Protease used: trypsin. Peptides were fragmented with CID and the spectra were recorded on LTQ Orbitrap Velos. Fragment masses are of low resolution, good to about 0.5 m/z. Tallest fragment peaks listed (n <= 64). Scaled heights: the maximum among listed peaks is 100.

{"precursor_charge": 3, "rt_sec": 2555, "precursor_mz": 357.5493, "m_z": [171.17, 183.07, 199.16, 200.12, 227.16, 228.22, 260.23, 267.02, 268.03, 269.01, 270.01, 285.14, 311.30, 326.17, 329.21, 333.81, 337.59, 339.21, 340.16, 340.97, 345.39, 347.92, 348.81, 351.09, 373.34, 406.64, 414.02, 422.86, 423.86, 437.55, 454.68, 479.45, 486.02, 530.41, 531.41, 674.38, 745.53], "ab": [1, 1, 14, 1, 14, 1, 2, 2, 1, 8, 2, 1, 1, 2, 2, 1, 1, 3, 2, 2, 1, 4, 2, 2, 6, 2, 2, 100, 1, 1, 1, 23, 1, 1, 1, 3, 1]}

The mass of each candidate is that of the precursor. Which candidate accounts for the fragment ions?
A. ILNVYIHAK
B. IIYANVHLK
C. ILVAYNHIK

ILVAYNHIK, candidate C.

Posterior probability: 0.99
Peak identities:
- b(2)+, 227.16
- y(6)++, 373.34
- y(7)++, 422.86
- y(8)++, 479.45